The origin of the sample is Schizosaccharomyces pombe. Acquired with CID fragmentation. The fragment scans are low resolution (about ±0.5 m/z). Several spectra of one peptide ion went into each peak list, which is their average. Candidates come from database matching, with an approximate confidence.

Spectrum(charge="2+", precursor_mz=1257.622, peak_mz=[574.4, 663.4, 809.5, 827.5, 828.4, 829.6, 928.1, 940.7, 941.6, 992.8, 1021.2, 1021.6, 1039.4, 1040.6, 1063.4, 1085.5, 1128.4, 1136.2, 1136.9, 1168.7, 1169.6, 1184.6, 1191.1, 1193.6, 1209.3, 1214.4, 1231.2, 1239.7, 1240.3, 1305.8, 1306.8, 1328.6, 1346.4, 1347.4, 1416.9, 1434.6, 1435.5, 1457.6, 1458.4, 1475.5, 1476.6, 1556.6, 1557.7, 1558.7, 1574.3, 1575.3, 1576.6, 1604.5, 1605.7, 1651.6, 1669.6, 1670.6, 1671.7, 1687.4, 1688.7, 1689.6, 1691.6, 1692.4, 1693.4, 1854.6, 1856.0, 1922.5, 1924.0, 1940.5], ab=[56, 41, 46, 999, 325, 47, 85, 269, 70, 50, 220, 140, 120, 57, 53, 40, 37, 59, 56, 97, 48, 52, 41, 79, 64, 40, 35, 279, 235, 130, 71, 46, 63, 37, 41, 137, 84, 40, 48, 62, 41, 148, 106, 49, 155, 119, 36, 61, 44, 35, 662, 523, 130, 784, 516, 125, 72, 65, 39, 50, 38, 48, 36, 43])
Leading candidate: ENTEGEYSGIEHEVIPGVVQSIK
Conf.: 99%
Modified residues: none; Intensity explained: 70%; From protein: Isocitrate dehydrogenase [NAD] subunit 2, mitochondrial (idh2, Q9USP8); Protein positions: 161-183; Order not shown by the fragments: E1-N2, G5-E6, S8-I10, P16-V18, V19-K23
Peak labels: y5 at 574.4 | y8 at 827.5 | y8 13C at 828.4 | y17 2+ at 928.1 | y9 at 940.7 | y9 13C at 941.6 | y19 2+ at 1021.2 | y10 at 1039.4 | y10 13C at 1040.6 | b10-NH3 at 1063.4 | y20 2+ at 1085.5 | y21 2+ at 1136.2 | y11 at 1168.7 | y11 13C at 1169.6 | b11 at 1209.3 | y12 at 1305.8 | y12 13C at 1306.8 | b12 at 1346.4 | b12 13C at 1347.4 | y13 at 1434.6 | y13 13C at 1435.5 | b13-H2O at 1457.6 | b13-NH3 at 1458.4 | b13 at 1475.5 | b13 13C at 1476.6 | b14-H2O at 1556.6 | b14-H2O 13C at 1557.7 | b14 at 1574.3 | b14 13C at 1575.3 | b15-H2O at 1669.6 | b15-H2O 13C at 1670.6 | b15 at 1687.4 | y16 at 1691.6 | y16 13C at 1692.4